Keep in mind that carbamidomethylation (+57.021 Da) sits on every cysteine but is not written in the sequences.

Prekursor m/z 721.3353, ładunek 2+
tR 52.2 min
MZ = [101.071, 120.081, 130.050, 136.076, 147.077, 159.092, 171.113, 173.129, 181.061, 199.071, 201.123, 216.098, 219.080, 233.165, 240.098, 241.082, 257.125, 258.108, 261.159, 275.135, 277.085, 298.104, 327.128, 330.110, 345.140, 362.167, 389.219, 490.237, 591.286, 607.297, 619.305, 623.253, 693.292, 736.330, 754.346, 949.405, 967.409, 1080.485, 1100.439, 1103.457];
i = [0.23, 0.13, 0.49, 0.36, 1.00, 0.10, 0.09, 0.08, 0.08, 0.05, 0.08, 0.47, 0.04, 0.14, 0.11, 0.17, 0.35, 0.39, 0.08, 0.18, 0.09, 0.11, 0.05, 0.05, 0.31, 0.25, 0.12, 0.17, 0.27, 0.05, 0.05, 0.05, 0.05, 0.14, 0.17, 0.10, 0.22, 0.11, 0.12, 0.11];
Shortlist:
1) IFQAM(+15.99)ESSGISQQ, 0.99
Modifications: oxidation on M5
Calculated monoisotopic mass: 1440.6555 Da
Species: Drosophila melanogaster
Peak identities: {"101.071": "immonium Q", "120.081": "immonium F", "130.050": "y1-NH3", "147.077": "y1", "171.113": "internal GI", "173.129": "internal IS-CO", "201.123": "internal IS", "216.098": "internal SQ", "219.080": "internal AM(+15.99)", "233.165": "a2", "257.125": "y2-H2O", "258.108": "y2-NH3", "261.159": "b2", "275.135": "y2", "277.085": "internal M(+15.99)E", "345.140": "y3-NH3", "362.167": "y3", "389.219": "b3", "607.297": "b5", "619.305": "y6", "736.330": "b6", "949.405": "b9-H2O", "967.409": "b9", "1080.485": "b10"}

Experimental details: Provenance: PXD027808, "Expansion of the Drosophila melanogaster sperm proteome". Sample from Drosophila melanogaster. Sample conditions: strain: w1118; material: sperm from seminal vesicles; time: 7 days old; medium: cornmeal medium. Enzyme used for proteolysis: trypsin. The instrument used was Q Exactive.